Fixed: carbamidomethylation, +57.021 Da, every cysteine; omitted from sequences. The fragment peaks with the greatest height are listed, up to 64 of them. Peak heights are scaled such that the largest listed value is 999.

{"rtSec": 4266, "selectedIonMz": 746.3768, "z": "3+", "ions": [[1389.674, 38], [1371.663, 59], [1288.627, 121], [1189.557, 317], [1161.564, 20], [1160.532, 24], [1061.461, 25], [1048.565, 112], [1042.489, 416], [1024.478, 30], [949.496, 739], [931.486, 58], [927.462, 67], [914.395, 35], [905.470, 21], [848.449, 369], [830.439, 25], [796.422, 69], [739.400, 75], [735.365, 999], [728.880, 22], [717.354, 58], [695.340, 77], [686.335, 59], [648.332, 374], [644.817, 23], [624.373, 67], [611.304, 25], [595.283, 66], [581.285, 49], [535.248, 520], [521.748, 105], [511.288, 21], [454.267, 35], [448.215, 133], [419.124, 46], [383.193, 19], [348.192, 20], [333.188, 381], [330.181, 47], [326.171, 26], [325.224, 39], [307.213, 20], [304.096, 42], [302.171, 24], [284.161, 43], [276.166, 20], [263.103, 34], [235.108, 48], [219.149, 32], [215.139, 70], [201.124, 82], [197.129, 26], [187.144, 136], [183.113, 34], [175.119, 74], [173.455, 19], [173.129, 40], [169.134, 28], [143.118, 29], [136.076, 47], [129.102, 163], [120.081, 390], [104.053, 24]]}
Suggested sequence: KPVEGIDGMDFVTLSLSDGTR
Conf.: confident, 99%
PTMs: none
Molecular formula: C96H157N25O34S
Mass error: +1.8 ppm
Explained intensity: 94%
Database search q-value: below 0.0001
Species: Sulfurospirillum multivorans
Annotated peaks:
- immonium M, 104.05
- immonium F, 120.08
- PV-CO internal, 169.13
- VT-CO internal, 173.13
- y1, 175.12
- VT-H2O internal, 183.11
- TL-CO internal, 187.14
- PV internal, 197.13
- VT internal, 201.12
- TL internal, 215.14
- DF-CO internal, 235.11
- DF internal, 263.10
- y2, 276.17
- TLS-H2O internal, 284.16
- TLS internal, 302.17
- DGM internal, 304.10
- b3-H2O, 307.21
- b3, 325.22
- PVE internal, 326.17
- FVT-H2O internal, 330.18
- y3, 333.19
- FVT internal, 348.19
- PVEG internal, 383.19
- DGMD internal, 419.12
- y4, 448.22
- b4, 454.27
- b5, 511.29
- b10++, 521.75
- y5, 535.25
- b11++, 595.28
- PVEGID internal, 611.30
- b6, 624.37
- b12++, 644.82
- y6, 648.33
- b13-H2O++, 686.34
- b13++, 695.34
- y7-H2O, 717.35
- y7, 735.37
- b7, 739.40
- b8, 796.42
- y8-H2O, 830.44
- y8, 848.45
- b9, 927.46
- y9-H2O, 931.49
- y9, 949.50
- b10-H2O, 1024.48
- b10, 1042.49
- y10, 1048.57
- a11, 1161.56
- b11, 1189.56
- b12, 1288.63
- b13-H2O, 1371.66
- b13, 1389.67

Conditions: The study covers Sulfurospirillum multivorans and Sulfurospirillum cavolei NBRC 109482. Cleaved with trypsin. Instrument = Orbitrap Fusion; fragmentation = HCD.